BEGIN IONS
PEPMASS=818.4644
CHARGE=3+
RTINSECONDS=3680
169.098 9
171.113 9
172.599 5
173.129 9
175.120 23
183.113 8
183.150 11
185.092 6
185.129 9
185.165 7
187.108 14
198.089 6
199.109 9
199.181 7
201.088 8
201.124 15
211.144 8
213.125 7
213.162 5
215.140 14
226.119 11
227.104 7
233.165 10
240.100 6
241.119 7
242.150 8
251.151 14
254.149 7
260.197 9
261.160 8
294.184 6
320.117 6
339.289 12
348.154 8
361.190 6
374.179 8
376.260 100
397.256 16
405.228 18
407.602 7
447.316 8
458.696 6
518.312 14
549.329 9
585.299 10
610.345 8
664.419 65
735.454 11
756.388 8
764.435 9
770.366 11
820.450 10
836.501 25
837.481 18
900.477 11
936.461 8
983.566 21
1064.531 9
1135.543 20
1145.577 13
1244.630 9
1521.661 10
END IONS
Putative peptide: ASGQAQMLLSTVVALFTAPGLHLK
Match confidence: 0.90
Runners-up: nothing close
Formula: C111H185N29O31S; Precursor mass error: +8.2 ppm; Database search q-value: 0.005; From protein: Angiotensinogen (AGT, A0A286X772); Location: 187-210
What each peak is:
198.089  b3-H2O
226.119  internal APG
260.197  y2
397.256  y3
405.228  internal PGLH
518.312  internal PGLHL
664.419  y6
735.454  y7
836.501  y8
900.477  b9
983.566  y9

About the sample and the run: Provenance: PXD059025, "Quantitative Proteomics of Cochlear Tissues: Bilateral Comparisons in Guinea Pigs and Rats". The study covers Rattus norvegicus and Cavia porcellus. Sample details: run type: fraction series; material: cochlea (whole tissue); health: healthy; extract: SDS-PAGE in-gel trypsin digest; fraction: gel slice 4. Proteins were digested with trypsin. Acquisition: HCD on Q Exactive.